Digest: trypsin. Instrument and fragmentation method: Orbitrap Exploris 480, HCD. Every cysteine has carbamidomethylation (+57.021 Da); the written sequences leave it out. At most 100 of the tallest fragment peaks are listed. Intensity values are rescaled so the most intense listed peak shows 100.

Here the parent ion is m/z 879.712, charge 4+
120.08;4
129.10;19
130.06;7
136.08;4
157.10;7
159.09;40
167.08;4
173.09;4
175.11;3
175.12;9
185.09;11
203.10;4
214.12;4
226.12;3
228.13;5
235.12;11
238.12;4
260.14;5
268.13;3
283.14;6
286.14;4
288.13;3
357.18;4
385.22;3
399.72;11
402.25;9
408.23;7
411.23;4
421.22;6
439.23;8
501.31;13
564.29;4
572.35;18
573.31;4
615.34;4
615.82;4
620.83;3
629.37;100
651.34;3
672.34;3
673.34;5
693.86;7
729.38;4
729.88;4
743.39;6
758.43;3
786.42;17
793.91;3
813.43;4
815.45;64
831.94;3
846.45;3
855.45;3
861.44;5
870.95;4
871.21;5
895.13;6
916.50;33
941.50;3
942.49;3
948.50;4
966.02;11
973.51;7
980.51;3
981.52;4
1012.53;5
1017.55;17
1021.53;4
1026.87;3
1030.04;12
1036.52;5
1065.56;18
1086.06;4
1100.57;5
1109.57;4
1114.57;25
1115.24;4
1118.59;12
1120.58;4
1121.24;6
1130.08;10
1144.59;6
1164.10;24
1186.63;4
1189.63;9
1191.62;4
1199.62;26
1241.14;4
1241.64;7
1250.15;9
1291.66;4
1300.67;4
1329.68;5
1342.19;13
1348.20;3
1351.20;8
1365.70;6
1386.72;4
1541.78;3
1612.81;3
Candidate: GVGPGAPHLPFNLEAQGFRPNAVATTTWGAVNLR
ID confidence: near certain
Not ruled out: none found
Calculated monoisotopic mass: 3514.8222 Da
Matched intensity: 84%
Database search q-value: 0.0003
Order taken from the database: G1-V2, P4-A6, P7-H8, P10-N12, G17-R19, P20-A22, N32-L33
Peak identities: 120.08 = F immonium, 129.10 = a2, 157.10 = b2, 159.09 = W immonium, 173.09 = internal-AT, 175.11 = internal-TT-CO, 175.12 = y1, 185.09 = internal-TT-H2O, 203.10 = internal-TT, 214.12 = b3, 226.12 = internal-PGA, 228.13 = internal-NL, 235.12 = internal-PH, 260.14 = internal-TW-CO, 283.14 = internal-PNA, 288.13 = internal-TW, 357.18 = internal-NLE, 385.22 = y3-NH3, 399.72 = y7-NH3^2, 402.25 = y3, 408.23 = y7^2, 411.23 = a6, 421.22 = b6-H2O, 439.23 = b6, 501.31 = y4, 564.29 = b12-NH3^2, 572.35 = y5, 620.83 = b13-NH3^2, 629.37 = y6, 673.34 = b8, 693.86 = b14^2, 729.38 = b15^2, 729.88 = b15^2 13C, 743.39 = b22^3, 758.43 = a9, 786.42 = b9, 815.45 = y7, 916.50 = y8, 948.50 = y26^3, 966.02 = y18^2, 973.51 = b19^2, 1012.53 = b11-H2O, 1017.55 = y9, 1021.53 = y19-NH3^2, 1030.04 = y19^2, 1065.56 = y20^2, 1114.57 = b22^2, 1118.59 = y10, 1120.58 = y32^3, 1130.08 = y21^2, 1144.59 = b12, 1164.10 = b23^2, 1186.63 = y22^2, 1189.63 = y11, 1199.62 = b24^2, 1241.14 = b25-H2O^2, 1241.64 = b25-NH3^2, 1250.15 = b25^2, 1291.66 = b26-H2O^2, 1300.67 = b26^2, 1342.19 = b27-H2O^2, 1351.20 = b27^2, 1365.70 = y25^2, 1386.72 = b14